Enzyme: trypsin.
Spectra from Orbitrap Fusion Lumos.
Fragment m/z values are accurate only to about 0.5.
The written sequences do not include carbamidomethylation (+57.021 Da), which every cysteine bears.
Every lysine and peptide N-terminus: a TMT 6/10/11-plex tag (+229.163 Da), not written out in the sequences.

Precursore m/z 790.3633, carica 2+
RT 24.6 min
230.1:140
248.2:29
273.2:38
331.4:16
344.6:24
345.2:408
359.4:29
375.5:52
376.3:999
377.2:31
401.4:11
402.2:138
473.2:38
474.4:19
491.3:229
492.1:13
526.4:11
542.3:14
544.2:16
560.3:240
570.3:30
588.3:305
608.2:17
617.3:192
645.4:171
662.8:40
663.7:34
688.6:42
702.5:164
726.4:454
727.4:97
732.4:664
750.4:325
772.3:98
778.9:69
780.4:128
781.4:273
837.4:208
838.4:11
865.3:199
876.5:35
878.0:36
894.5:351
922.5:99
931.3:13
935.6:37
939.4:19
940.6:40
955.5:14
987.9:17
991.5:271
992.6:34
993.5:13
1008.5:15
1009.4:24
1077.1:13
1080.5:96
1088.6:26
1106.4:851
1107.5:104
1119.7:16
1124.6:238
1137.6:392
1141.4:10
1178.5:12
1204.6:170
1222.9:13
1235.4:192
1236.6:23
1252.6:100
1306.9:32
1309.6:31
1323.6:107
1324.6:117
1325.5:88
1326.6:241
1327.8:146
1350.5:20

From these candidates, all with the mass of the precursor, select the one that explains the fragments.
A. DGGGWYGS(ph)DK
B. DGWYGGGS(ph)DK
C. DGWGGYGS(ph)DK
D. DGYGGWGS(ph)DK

C, sequence DGWGGYGS(ph)DK. Count of matched b and y ions: 11 for A, 12 for B, 15 for C and 9 for D.

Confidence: very strong, 99%
Assigned peaks: 376.3 -> y1, 491.3 -> y2, 935.6 -> y6, 1235.4 -> y9, 345.2 -> b1, 402.2 -> b2, 588.3 -> b3, 645.4 -> b4, 702.5 -> b5, 865.3 -> b6, 922.5 -> b7, 1204.6 -> b9, 359.4 -> y1-NH3, 473.2 -> y2-H2O, 780.4 -> y5-H3PO4, 837.4 -> y6-H3PO4, 894.5 -> y7-H3PO4, 1080.5 -> y8-H3PO4, 1137.6 -> y9-H3PO4, 570.3 -> b3-H2O, 991.5 -> b8-H3PO4, 1106.4 -> b9-H3PO4, 560.3 -> a3 or y3-H3PO4, 617.3 -> y4-H3PO4 or a4, 781.4 -> prec-H2O++, 377.2 -> y1 M+1, 838.4 -> y6-H3PO4 M+1, 1107.5 -> b9-H3PO4 M+1, 1236.6 -> y9 M+1